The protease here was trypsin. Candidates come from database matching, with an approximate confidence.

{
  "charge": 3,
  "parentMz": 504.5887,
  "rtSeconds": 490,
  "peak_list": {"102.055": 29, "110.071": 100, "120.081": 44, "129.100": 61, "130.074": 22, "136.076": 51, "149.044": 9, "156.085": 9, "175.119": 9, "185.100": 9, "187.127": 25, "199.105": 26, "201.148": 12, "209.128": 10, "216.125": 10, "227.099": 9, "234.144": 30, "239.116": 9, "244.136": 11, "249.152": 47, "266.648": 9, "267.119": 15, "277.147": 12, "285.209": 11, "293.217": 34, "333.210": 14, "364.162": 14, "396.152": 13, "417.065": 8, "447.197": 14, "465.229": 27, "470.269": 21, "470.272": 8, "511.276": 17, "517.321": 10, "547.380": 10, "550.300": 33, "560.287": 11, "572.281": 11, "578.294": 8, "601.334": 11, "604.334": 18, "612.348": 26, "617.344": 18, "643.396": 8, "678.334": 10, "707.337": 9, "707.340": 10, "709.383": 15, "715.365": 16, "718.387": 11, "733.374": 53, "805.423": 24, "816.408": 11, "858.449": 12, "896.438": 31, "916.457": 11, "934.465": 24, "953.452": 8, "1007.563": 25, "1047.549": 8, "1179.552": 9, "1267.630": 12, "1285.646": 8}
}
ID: PEHTIESTFHVSK (near certain, 99%)
Modifications: none
Elemental formula: C67H102N18O22
Theoretical neutral mass: 1510.7416 Da
Precursor error: +1.8 ppm
Explained intensity: 39%
Stretches of unproven order: P1-E2, S12-K13
Fragment matches:
  102.055 Imm-E
  110.071 Imm-H
  120.081 Imm-F
  199.105 a2
  227.099 b2
  234.144 y2
  333.210 y3
  364.162 b3
  447.197 b4-H2O
  470.272 y4
  550.300 a5
  560.287 b5-H2O
  578.294 b5
  617.344 y5
  707.337 b6
  718.387 y6
  805.423 y7
  916.457 y8-H2O
  934.465 y8
  1047.549 y9
  1179.552 b10
  1267.630 y11-H2O
  1285.646 y11